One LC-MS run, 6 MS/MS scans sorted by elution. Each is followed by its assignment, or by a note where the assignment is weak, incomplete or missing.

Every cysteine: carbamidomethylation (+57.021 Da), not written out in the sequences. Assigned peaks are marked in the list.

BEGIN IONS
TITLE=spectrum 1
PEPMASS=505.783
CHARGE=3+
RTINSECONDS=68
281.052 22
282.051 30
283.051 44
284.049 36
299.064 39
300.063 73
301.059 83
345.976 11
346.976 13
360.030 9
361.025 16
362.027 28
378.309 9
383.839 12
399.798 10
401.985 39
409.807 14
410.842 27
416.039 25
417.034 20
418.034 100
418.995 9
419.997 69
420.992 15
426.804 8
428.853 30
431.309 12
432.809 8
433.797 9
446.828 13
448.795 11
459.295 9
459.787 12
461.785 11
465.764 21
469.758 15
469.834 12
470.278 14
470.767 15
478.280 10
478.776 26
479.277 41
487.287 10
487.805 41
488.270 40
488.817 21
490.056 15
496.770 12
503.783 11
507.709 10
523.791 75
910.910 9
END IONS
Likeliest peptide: unidentified
Observed mass: 1514.327 Da

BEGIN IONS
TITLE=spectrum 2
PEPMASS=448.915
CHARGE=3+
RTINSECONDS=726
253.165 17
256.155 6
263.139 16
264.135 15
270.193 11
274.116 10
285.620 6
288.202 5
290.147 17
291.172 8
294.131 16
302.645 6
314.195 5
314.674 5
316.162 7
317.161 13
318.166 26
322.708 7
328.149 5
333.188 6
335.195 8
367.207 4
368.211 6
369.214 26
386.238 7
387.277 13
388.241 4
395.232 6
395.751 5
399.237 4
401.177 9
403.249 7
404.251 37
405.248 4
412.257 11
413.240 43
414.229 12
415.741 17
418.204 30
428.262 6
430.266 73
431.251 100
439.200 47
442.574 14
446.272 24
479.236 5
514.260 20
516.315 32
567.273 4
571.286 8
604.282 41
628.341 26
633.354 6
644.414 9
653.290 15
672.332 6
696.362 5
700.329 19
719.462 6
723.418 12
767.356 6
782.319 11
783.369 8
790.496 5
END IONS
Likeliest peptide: unknown
Observed mass: 1343.723 Da
Seems to contain ions of: RIEDGEKEVLR (3+), giving b2 270.193, y2 288.202, b3 399.237, b4 514.260, y4 516.315, b5 571.286, b6 700.329

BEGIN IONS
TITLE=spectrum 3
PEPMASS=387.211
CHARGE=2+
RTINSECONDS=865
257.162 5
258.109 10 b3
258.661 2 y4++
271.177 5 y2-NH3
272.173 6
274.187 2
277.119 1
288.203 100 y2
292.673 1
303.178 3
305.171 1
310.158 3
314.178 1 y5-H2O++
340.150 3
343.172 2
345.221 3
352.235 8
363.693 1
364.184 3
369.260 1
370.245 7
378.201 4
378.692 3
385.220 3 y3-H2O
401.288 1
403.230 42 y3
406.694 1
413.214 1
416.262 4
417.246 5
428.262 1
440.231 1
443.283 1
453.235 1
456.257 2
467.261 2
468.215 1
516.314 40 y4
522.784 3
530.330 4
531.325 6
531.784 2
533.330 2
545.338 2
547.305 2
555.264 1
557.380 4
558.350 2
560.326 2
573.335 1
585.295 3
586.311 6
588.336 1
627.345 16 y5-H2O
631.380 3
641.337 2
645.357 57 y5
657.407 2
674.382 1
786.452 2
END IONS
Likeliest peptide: GAELDLR
Probability: 0.65
Observed mass: 772.407 Da

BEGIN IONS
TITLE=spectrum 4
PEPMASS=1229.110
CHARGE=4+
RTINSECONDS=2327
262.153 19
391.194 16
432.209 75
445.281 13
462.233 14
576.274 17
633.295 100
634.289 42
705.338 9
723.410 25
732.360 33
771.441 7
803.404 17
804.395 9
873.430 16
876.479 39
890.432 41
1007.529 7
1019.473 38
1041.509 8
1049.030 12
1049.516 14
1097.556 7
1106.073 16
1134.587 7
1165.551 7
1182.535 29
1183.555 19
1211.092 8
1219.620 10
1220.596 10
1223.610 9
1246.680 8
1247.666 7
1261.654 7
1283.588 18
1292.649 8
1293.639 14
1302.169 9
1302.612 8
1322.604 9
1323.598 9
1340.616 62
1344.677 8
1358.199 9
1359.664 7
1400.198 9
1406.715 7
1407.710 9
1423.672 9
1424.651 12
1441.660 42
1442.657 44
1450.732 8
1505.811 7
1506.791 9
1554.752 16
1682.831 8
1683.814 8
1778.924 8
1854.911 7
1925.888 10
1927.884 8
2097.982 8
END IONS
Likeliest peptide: unassigned
Observed mass: 4912.411 Da

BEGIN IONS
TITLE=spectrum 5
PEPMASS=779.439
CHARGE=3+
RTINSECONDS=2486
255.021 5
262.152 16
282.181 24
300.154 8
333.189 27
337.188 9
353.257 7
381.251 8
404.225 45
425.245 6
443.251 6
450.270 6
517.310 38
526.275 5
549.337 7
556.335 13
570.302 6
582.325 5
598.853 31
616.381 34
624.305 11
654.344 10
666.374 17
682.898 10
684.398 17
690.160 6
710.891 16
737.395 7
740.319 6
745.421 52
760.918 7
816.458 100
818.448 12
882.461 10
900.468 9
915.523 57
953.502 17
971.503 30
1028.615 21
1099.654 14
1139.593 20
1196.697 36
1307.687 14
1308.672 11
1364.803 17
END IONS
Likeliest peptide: no confident match
Observed mass: 2335.295 Da
Seems to contain ions of: VLETLGASEAPAPALVAEVLAASR (3+), giving y2 262.152, y3 333.189, y4 404.225, b4 443.251, y5 517.310, b5 556.335, y6 616.381, y7 745.421, y8 816.458, b9 900.468, y9 915.523, b10 971.503, y10 1028.615, y11 1099.654, b12 1139.593, y12 1196.697, b14 1307.687

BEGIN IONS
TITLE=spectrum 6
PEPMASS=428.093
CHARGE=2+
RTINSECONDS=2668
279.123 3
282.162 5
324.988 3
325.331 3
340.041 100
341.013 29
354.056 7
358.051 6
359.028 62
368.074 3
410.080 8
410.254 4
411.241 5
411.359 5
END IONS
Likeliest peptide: no confident match
Observed mass: 854.171 Da

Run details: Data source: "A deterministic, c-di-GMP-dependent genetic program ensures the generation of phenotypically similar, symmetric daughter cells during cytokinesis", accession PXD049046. This one is from Myxococcus xanthus. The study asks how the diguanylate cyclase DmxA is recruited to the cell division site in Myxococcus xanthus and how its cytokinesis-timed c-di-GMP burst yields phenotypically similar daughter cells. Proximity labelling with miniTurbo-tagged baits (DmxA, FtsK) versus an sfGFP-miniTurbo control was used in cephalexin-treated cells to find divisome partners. Sample details: material: cells; treatment: biotin 100 µM and cephalexin 35 µg/ml; time: 4 h; medium: 1% CTT liquid medium; extract: streptavidin enrichment of biotinylated proteins, on-bead tryptic digest. The protein sample was treated with trypsin for digestion. Fragmentation by HCD; spectra measured on Orbitrap Exploris 480.